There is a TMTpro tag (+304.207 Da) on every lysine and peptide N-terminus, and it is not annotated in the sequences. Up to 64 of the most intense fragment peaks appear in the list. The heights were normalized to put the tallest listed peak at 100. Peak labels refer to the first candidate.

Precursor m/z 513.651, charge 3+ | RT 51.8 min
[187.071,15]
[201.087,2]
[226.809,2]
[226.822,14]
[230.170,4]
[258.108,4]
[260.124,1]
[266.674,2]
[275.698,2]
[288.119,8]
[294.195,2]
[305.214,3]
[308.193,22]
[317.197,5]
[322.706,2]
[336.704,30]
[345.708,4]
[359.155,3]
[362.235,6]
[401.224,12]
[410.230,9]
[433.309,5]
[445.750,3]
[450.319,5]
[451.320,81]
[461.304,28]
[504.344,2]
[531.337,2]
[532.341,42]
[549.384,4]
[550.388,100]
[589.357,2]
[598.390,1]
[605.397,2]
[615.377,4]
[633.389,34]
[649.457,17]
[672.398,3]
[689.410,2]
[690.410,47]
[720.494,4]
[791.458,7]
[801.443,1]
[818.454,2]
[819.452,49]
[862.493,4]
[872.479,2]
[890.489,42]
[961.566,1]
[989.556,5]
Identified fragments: 187.071: internal GE, 201.087: internal EA, 258.108: internal GEA, 275.698: y_2++, 288.119: internal TGE, 305.214: tag ion, 359.155: internal ATGE, 362.235: b_1, 433.309: a_2, 451.320: y_1, 461.304: b_2, 504.344: a_3, 532.341: b_3, 550.388: y_2, 589.357: y_9++, 605.397: a_4, 615.377: b_4-H2O, 633.389: b_4, 649.457: y_3, 672.398: b_5-H2O, 690.410: b_5, 720.494: y_4, 791.458: a_6, 801.443: b_6-H2O, 819.452: b_6, 862.493: a_7, 872.479: b_7-H2O, 890.489: b_7, 961.566: a_8, 989.556: b_8
Best hit: GVATGEAVVK
Match confidence: 0.99
Modified residues: only the fixed ones | Molecular formula: C56[13C]14H121N13[15N]4O20 | Monoisotopic mass: 1537.9325 Da | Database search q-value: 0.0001 | From protein: YCE I like family protein (Bd2001, Q6MLK7) | Position in protein: 148-157 | Taxon: Bdellovibrio bacteriovorus | Neutral mass: 1537.931 Da | Residues whose order the peaks leave open: none

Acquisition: This sample is of Bdellovibrio bacteriovorus HD100 origin. The sample: strain: HD100 and K-12 MG1655; material: cell pellet; genotype: wild type; medium: Ca/HEPES buffer. enzyme=trypsin. MS used: Orbitrap Fusion Lumos.